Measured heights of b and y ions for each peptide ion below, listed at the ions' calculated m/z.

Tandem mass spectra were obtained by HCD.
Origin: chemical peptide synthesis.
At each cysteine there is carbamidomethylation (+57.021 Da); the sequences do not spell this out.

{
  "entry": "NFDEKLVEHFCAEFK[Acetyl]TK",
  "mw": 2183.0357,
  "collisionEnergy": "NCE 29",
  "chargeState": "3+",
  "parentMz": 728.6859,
  "mz": [147.113,248.160,262.119,556.772,565.334,605.290,669.811,719.345,765.414,775.887,810.362,839.935,904.456,925.445,961.969,975.478,1072.513,1209.572],
  "intensity": [45,29,45,31,29,14,16,24,34,67,10,38,37,62,100,12,32,9],
  "ann": ["y1","y2","b2","b9^2","y4","y9^2","y10^2","y11^2","y6","y12^2","b13^2","y13^2","y14^2","y7","y15^2","b8","y8","y9"]
}

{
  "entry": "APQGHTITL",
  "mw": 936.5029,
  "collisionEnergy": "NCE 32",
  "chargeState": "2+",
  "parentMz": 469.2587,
  "mz": [132.102,169.097,233.150,246.122,296.646,353.188,403.711,433.740,491.236,584.340,592.284,641.362,705.368,769.420,806.416,866.473],
  "intensity": [49,14,100,2,12,3,5,19,15,3,34,5,24,7,12,6],
  "ann": ["y1","b2","y2","b5^2","b6^2","b7^2","b8^2","y8^2","b5","y5","b6","y6","b7","y7","b8","y8"]
}

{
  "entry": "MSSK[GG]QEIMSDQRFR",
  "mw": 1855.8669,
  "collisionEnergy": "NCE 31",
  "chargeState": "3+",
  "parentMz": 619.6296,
  "mz": [175.119,219.080,303.677,322.187,361.191,404.707,470.227,526.769,548.250,591.290,606.347,655.320,776.388,805.351,819.904,863.420,918.435],
  "intensity": [7,12,40,3,1,4,10,19,4,33,10,75,29,3,82,100,3],
  "ann": ["y1","b2","y4^2","y2","y5^2","y6^2","y7^2","y8^2","b4","y9^2","y4","y10^2","y11^2","b6","y12^2","y13^2","b7"]
}

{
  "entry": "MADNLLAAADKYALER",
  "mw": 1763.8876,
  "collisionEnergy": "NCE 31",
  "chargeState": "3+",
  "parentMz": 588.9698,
  "mz": [175.119,203.085,304.162,318.112,326.177,390.224,417.246,432.155,447.738,483.256,488.283,518.775,545.239,554.293,610.835,651.346,667.377,724.399,729.360,731.374,779.441,781.912,817.431,894.468,965.505,1036.542,1107.579,1220.663],
  "intensity": [47,47,16,16,5,9,15,11,5,16,31,38,8,81,94,50,33,38,5,7,36,90,100,40,44,58,82,24],
  "ann": ["y1","b2","y2","b3","y5^2","y6^2","y3","b4","y7^2","y8^2","y4","y9^2","b5","y10^2","y11^2","y5","y12^2","y13^2","b7","b14^2","y6","y14^2","y15^2","y7","y8","y9","y10","y11"]
}

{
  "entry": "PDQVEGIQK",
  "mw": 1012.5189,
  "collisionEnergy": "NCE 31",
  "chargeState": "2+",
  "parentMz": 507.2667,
  "mz": [147.113,213.087,275.171,341.146,440.214,445.277,569.257,574.320,626.278,673.388,801.446,867.421,916.473],
  "intensity": [45,40,21,59,11,26,8,46,17,51,41,7,100],
  "ann": ["y1","b2","y2","b3","b4","y4","b5","y5","b6","y6","y7","b8","y8"]
}

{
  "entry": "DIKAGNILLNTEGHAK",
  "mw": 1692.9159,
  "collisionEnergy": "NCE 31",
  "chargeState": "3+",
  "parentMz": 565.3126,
  "mz": [147.113,218.150,229.118,243.140,271.140,321.664,378.685,412.230,413.245,435.227,491.769,541.273,599.315,642.321,712.399,733.410,756.363,825.483,869.448,982.532],
  "intensity": [34,6,19,12,9,4,10,18,9,7,10,21,6,46,30,28,100,32,52,22],
  "ann": ["y1","y2","b2","b5^2","y5^2","y6^2","y7^2","y4","b8^2","y8^2","y9^2","y5","b6","y6","b7","y14^2","y7","b8","y8","y9"]
}

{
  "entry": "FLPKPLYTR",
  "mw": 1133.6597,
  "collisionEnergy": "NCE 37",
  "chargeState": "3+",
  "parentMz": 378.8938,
  "mz": [175.119,261.160,276.167,325.187,389.235,439.230,552.314,649.367,777.462],
  "intensity": [20,2,8,7,1,20,16,100,4],
  "ann": ["y1","b2","y2","y5^2","y6^2","y3","y4","y5","y6"]
}

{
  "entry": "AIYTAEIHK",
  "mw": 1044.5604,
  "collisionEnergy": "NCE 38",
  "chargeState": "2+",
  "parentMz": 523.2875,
  "mz": [147.113,185.128,284.172,348.192,349.695,397.256,431.227,526.298,597.336,698.383,861.446,974.531],
  "intensity": [11,42,100,3,3,24,5,10,38,48,52,3],
  "ann": ["y1","b2","y2","b3","y6^2","y3","y7^2","y4","y5","y6","y7","y8"]
}

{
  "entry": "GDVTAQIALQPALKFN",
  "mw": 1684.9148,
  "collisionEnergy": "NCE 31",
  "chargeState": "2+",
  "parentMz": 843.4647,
  "mz": [133.061,272.124,280.129,373.172,408.224,444.209,521.308,572.267,592.345,685.352,689.398,756.389,930.541,997.531,1001.578,1114.662,1242.720,1313.758],
  "intensity": [7,11,20,24,38,22,17,16,6,19,100,19,16,7,27,17,9,8],
  "ann": ["y1","b3","y2","b4","y3","b5","y4","b6","y5","b7","y6","b8","y8","b10","y9","y10","y11","y12"]
}

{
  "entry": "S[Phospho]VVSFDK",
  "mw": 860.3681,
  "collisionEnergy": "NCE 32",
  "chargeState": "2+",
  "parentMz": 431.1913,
  "mz": [147.113,262.140,267.074,298.158,366.142,409.208,496.240,595.309,694.377],
  "intensity": [23,37,2,4,1,28,86,100,10],
  "ann": ["y1","y2","b2","y5^2","b3","y3","y4","y5","y6"]
}

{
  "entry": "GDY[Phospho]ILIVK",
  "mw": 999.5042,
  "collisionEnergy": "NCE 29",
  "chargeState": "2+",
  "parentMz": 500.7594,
  "mz": [147.113,173.056,246.181,359.265,416.085,472.249,472.349,529.169,585.433,642.253,828.463,854.406,943.490],
  "intensity": [72,25,96,65,100,32,63,59,39,58,70,2,1],
  "ann": ["y1","b2","y2","y3","b3","y7^2","y4","b4","y5","b5","y6","b7","y7"]
}

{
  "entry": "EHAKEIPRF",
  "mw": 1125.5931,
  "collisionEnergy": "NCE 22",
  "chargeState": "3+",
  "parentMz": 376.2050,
  "mz": [166.086,210.124,267.109,298.145,322.187,338.146,354.687,395.235,419.240,430.753,466.241,481.264,499.283,532.324,595.283,661.367],
  "intensity": [1,11,6,3,2,2,9,4,100,11,2,3,6,8,6,6],
  "ann": ["y1","y3^2","b2","b5^2","y2","b3","b6^2","y6^2","y3","y7^2","b4","b8^2","y8^2","y4","b5","y5"]
}